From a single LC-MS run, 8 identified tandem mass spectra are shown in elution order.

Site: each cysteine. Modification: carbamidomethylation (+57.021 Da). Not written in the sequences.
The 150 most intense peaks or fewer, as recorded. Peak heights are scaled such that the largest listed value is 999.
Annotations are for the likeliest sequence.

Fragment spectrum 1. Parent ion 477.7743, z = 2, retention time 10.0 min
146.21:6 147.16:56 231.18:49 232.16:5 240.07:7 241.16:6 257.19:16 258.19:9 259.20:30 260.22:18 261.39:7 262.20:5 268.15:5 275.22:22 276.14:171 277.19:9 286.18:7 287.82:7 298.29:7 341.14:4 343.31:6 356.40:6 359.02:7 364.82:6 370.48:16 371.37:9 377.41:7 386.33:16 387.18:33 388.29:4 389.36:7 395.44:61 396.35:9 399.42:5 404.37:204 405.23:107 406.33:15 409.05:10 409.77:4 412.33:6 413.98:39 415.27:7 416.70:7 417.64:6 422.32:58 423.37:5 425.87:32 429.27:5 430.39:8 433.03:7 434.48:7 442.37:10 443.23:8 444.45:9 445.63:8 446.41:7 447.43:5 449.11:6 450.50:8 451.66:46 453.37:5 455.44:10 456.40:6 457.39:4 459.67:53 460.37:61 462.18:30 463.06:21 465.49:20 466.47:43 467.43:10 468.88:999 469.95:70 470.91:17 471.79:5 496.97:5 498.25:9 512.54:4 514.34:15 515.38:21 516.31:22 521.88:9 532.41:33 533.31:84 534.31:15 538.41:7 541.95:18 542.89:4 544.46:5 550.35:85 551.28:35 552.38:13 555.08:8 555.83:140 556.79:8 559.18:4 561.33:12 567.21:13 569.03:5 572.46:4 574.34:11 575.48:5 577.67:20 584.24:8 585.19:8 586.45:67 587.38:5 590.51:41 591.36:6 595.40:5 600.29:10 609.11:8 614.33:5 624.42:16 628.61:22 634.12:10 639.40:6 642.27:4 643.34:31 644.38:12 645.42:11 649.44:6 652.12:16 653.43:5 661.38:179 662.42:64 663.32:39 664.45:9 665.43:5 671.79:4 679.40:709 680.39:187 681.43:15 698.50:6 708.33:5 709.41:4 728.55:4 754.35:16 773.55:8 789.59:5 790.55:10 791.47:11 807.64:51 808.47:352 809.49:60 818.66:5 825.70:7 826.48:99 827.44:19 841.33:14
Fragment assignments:
147.16,y(1)
275.22,y(2)
422.32,y(3)
550.35,y(4)
679.40,y(5)
807.64,y(6)
276.14,b(2)
405.23,b(3)
533.31,b(4)
680.39,b(5)
808.47,b(6)
661.38,y(5)-H2O
259.20,b(2)-NH3
387.18,b(3)-H2O
515.38,b(4)-H2O
516.31,b(4)-NH3
404.37,y(6) 2+ or y(3)-H2O
468.88,precursor-H2O 2+
388.29,b(3)-H2O M+1
406.33,b(3) M+1
423.37,y(3) M+1
534.31,b(4) M+1
551.28,y(4) M+1
681.43,b(5) M+1
809.49,b(6) M+1
Top hit: FKEQFKK
Confidence: 99%

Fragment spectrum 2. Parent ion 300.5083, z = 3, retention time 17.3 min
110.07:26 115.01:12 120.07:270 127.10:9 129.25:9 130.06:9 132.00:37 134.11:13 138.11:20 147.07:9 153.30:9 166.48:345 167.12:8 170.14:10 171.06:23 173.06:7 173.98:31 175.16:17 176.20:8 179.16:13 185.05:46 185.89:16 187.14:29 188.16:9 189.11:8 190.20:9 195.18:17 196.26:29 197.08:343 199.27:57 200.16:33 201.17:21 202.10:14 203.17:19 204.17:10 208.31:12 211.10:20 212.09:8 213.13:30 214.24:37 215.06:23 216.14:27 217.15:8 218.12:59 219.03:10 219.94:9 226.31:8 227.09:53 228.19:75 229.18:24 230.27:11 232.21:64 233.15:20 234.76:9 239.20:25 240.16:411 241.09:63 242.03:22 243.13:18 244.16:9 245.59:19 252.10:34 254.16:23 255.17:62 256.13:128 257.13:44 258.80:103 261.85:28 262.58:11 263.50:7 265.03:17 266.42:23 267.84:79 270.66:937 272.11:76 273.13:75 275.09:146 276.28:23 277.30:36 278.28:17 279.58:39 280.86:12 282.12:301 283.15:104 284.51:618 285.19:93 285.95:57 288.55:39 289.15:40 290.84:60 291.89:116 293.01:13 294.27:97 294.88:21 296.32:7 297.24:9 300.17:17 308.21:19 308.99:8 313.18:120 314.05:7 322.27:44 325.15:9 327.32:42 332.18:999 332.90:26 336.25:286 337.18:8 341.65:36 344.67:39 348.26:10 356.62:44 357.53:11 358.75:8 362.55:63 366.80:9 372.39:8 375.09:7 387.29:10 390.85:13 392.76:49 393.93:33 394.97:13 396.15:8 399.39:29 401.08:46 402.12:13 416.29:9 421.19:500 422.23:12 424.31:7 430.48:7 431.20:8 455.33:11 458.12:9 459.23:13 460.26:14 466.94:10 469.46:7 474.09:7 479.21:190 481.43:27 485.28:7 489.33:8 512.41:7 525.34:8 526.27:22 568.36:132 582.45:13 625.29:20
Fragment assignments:
218.12,y(2)
275.09,y(3)
332.18,y(4)
166.48,y(4) 2+
479.21,y(5)
240.16,y(5) 2+
421.19,b(4)
568.36,b(5)
284.51,b(5) 2+
313.18,b(6) 2+
110.07,immonium H
120.07,immonium F
422.23,b(4) M+1
Top hit: AHVIFGGAK
Confidence: 98%

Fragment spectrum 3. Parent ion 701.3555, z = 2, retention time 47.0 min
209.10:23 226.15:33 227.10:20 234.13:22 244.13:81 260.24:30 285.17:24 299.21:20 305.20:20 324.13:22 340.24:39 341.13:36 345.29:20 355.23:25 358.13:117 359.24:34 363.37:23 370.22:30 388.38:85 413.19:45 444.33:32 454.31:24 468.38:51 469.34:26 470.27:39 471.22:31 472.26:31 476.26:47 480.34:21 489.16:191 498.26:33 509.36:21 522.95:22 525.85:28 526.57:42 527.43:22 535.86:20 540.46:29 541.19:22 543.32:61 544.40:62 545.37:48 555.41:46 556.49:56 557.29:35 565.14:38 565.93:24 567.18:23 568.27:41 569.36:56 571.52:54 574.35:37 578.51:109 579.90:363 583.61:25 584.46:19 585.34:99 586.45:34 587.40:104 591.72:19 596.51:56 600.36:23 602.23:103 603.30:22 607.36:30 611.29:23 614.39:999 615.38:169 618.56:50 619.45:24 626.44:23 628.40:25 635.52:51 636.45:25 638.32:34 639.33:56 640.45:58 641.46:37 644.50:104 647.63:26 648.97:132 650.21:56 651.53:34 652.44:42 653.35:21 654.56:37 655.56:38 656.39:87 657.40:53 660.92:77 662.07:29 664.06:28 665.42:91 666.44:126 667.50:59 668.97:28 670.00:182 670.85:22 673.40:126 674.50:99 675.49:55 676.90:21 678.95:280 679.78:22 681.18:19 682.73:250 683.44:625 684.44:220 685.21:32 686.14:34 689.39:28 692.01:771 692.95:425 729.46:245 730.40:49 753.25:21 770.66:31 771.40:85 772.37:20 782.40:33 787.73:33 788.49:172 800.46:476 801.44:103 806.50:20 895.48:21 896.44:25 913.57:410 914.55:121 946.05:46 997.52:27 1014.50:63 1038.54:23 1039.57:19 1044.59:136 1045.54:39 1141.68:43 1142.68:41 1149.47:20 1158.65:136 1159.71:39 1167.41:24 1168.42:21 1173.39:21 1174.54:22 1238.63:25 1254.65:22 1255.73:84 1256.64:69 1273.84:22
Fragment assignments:
260.24,y(2)
388.38,y(3)
614.39,y(5)
729.46,y(6)
800.46,y(7)
913.57,y(8)
1044.59,y(9)
1158.65,y(10)
579.90,y(10) 2+
644.50,y(11) 2+
244.13,b(2)
358.13,b(3)
489.16,b(4)
602.23,b(5)
673.40,b(6)
788.49,b(7)
1014.50,b(9)
1255.73,b(11)
226.15,b(2)-H2O
340.24,b(3)-H2O
472.26,b(4)-NH3
585.34,b(5)-NH3
656.39,b(6)-NH3
771.40,b(7)-NH3
1238.63,b(11)-NH3
574.35,a(5)
692.01,precursor-H2O 2+
359.24,b(3) M+1
586.45,b(5)-NH3 M+1
603.30,b(5) M+1
615.38,y(5) M+1
730.40,y(6) M+1
772.37,b(7)-NH3 M+1
801.44,y(7) M+1
914.55,y(8) M+1
1045.54,y(9) M+1
1159.71,y(10) M+1
1256.64,b(11) M+1
Top hit: NENMLADPEKLK
Confidence: 99%

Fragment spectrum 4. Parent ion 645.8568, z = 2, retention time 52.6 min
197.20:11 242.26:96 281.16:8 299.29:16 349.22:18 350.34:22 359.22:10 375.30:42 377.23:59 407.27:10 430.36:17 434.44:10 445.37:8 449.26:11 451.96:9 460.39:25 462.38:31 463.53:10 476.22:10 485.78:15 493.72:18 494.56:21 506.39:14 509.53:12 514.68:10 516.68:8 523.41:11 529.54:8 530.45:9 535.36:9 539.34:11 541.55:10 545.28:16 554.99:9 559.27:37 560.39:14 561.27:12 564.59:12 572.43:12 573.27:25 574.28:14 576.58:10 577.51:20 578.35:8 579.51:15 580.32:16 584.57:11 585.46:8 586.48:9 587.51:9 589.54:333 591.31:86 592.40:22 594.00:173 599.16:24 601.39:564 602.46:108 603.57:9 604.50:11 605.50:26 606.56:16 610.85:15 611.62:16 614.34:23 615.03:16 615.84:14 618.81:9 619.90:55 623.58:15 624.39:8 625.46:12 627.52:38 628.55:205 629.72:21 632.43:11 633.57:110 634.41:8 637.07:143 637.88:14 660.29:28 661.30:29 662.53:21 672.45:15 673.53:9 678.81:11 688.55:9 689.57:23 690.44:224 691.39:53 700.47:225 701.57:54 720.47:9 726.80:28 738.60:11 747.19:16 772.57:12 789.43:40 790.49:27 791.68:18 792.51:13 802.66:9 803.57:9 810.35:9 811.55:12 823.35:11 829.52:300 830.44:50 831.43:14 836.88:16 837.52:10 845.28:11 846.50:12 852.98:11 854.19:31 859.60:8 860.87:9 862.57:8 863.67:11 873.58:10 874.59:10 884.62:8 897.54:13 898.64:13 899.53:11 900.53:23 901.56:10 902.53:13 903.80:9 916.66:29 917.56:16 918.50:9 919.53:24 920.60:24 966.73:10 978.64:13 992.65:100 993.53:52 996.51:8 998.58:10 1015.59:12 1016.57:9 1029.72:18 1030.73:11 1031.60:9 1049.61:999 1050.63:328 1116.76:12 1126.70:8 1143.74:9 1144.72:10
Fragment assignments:
375.30,y(3)
601.39,y(5)
700.47,y(6)
829.52,y(7)
992.65,y(8)
1049.61,y(9)
589.54,y(10) 2+
242.26,b(2)
462.38,b(4)
591.31,b(5)
690.44,b(6)
916.66,b(8)
637.07,precursor-H2O 2+
463.53,b(4) M+1
592.40,b(5) M+1
602.46,y(5) M+1
691.39,b(6) M+1
701.57,y(6) M+1
830.44,y(7) M+1
917.56,b(8) M+1
993.53,y(8) M+1
1050.63,y(9) M+1
Top hit: LKGYEVPELSR
Confidence: 99%

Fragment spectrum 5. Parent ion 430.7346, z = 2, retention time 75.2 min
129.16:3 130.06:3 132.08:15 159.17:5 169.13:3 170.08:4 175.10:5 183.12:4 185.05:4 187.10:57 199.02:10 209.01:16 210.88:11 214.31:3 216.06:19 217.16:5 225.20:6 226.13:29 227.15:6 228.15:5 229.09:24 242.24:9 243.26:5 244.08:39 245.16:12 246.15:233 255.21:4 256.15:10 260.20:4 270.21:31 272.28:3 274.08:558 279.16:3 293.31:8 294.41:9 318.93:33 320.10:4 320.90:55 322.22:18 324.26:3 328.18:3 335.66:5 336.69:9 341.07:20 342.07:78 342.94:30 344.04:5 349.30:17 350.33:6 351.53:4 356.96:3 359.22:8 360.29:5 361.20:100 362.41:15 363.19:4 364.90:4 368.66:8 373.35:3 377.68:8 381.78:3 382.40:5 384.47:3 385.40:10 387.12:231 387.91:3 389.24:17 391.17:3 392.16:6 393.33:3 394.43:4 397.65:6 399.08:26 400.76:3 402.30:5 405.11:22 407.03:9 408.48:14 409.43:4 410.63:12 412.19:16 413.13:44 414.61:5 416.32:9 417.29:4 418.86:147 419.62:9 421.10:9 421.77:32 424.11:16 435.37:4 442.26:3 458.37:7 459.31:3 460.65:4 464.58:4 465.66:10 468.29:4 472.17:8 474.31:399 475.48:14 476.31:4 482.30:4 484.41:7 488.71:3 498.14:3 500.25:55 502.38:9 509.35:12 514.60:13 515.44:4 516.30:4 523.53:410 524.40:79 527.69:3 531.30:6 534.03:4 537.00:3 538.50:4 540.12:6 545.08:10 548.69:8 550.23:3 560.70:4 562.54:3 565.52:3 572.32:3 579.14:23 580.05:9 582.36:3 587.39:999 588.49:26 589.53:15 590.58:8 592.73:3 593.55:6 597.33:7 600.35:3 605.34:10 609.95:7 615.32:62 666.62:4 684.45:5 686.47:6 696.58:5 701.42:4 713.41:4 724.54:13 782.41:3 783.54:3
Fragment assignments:
361.20,y(3)
474.31,y(4)
587.39,y(5)
274.08,b(2)
387.12,b(3)
500.25,b(4)
615.32,b(5)
229.09,y(2)-NH3
246.15,y(2) or a(2)
421.77,precursor-H2O 2+
475.48,y(4) M+1
588.49,y(5) M+1
Top hit: SWLLDAR
Confidence: 99%

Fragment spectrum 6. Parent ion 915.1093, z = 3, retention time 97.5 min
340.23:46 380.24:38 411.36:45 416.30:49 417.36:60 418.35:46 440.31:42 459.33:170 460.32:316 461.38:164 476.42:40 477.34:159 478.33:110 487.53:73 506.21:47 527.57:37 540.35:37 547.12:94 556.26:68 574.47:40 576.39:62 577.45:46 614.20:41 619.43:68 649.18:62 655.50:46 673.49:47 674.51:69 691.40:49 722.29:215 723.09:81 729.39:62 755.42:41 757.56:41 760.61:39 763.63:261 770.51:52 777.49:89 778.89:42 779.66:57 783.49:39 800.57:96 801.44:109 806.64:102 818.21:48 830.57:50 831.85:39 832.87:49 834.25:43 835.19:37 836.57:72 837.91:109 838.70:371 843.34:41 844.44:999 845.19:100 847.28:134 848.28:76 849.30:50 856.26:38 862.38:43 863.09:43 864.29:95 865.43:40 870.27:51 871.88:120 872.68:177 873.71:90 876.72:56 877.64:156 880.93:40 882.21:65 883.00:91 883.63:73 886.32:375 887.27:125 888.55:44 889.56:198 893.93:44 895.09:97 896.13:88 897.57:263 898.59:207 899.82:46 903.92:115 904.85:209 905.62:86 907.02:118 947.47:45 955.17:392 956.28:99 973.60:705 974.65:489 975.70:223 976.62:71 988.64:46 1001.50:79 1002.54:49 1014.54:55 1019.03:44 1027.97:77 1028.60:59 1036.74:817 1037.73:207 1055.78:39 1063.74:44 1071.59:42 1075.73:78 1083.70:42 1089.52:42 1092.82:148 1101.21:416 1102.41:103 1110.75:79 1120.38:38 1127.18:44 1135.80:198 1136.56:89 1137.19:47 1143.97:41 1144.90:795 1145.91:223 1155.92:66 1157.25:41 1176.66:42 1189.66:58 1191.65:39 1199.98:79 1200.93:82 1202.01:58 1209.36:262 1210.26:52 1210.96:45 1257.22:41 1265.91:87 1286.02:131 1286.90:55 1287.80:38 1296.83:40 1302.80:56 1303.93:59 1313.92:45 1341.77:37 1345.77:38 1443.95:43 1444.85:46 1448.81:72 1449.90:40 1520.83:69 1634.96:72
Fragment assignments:
506.21,y(4)
619.43,y(5)
973.60,y(9)
722.29,y(13) 2+
847.28,y(15) 2+
903.92,y(16) 2+
1448.81,b(12)
886.32,b(15) 2+
895.09,y(16)-H2O 2+
837.91,y(15)-H2O 2+ or y(22)-H2O 3+
974.65,y(9) M+1
1449.90,b(12) M+1
Top hit: VDLESEYTNHLFANHPSAVIAMER
Confidence: 90%

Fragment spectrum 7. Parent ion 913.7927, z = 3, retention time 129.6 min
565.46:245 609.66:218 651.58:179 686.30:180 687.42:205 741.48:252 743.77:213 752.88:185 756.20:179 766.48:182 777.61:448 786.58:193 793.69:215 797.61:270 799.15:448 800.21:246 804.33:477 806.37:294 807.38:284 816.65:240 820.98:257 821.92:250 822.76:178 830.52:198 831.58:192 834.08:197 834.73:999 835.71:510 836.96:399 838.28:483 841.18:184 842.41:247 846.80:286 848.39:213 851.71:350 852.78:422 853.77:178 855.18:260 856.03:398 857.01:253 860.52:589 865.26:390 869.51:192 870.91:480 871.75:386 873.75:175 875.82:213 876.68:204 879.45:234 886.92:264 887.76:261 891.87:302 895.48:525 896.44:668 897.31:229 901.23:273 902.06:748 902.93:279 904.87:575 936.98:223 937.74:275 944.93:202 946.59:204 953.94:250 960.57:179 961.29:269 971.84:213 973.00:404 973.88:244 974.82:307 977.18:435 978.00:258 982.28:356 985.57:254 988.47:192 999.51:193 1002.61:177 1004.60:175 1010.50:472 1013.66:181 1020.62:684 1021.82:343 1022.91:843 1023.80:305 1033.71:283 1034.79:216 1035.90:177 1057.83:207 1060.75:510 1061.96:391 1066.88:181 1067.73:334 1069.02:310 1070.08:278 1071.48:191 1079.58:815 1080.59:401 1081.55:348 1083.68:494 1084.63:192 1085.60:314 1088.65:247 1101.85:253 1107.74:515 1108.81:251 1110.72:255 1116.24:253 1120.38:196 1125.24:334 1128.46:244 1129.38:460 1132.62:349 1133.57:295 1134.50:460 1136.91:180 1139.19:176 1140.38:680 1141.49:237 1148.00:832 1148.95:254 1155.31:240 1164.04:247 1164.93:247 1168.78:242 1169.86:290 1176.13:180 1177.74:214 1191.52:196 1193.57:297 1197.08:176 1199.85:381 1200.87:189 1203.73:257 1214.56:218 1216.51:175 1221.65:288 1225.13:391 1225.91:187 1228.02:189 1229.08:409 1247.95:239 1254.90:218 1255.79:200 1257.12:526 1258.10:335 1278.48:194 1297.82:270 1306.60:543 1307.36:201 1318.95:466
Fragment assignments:
777.61,y(7)
834.73,y(8)
1020.62,y(9)
1107.74,y(10)
904.87,y(16) 2+
1199.85,y(21) 2+
1132.62,b(10)
1318.95,b(12)
860.52,b(15) 2+
982.28,b(17) 2+
1168.78,b(20) 2+
1225.13,b(21) 2+
835.71,y(8) M+1
1108.81,y(10) M+1
1133.57,b(10) M+1
Top hit: IVEAEKYVEADAWQSWGPYLLSGK
Confidence: 99%

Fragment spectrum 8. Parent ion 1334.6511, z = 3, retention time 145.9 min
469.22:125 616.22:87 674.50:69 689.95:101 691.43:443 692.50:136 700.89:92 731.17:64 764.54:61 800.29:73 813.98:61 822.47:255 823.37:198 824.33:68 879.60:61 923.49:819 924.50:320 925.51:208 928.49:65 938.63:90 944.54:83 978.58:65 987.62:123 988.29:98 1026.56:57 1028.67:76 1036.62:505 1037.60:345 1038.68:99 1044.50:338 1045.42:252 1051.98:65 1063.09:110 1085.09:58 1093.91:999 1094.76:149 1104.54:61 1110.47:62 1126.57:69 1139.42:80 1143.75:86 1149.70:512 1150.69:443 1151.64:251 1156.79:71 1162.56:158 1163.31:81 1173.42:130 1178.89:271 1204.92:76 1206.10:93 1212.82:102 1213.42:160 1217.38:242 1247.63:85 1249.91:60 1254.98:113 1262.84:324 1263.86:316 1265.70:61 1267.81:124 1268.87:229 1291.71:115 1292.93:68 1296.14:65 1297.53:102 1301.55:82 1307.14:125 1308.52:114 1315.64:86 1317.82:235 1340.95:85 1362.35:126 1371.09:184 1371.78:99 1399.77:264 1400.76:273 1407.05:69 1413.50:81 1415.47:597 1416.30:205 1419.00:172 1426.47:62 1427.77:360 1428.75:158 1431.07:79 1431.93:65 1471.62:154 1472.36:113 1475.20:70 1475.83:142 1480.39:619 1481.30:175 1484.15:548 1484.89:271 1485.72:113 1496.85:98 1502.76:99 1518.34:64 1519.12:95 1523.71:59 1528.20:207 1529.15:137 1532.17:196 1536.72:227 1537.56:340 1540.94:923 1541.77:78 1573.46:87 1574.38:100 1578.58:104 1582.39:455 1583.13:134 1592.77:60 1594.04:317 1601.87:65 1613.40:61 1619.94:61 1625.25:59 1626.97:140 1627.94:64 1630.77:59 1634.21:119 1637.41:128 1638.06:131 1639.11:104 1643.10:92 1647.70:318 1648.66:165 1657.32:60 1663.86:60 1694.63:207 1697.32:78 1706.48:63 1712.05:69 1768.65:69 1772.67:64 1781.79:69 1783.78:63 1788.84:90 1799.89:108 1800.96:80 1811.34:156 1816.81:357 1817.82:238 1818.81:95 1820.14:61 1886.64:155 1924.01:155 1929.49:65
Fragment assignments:
691.43,y(6)
822.47,y(7)
923.49,y(8)
1036.62,y(9)
1149.70,y(10)
1262.84,y(11)
1399.77,y(12)
764.54,y(13) 2+
1626.97,y(14)
813.98,y(14) 2+
987.62,y(17) 2+
1093.91,y(19) 2+
1212.82,y(21) 2+
1415.47,y(24) 2+
469.22,b(4)
616.22,b(5)
1044.50,b(9)
1816.81,b(15)
1484.15,b(25) 2+
978.58,y(17)-H2O 2+
800.29,b(7)-NH3
1026.56,b(9)-H2O
1788.84,a(15)
692.50,y(6) M+1
924.50,y(8) M+1
1037.60,y(9) M+1
1045.42,b(9) M+1
1150.69,y(10) M+1
1263.86,y(11) M+1
1400.76,y(12) M+1
1817.82,b(15) M+1
Top hit: [-17.0265]-QIEDFNSNIEYNQTHPDSIFVQHLLITMPQSFGR
Confidence: 90%

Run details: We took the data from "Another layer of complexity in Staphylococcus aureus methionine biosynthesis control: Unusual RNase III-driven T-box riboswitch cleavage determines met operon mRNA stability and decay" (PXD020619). Source species: Staphylococcus aureus subsp. aureus str. Newman. Recorded for this sample: strain: Newman; material: cells; medium: chemically defined medium without methionine; treatment: methionine addition after methionine deprivation; dose: 10 mM methionine; time: 240 min after methionine addition; method: Orbitrap Elite, label-free. Digested with trypsin. The data were collected using CID fragmentation. MS2 resolution: low (0.5 m/z tolerance).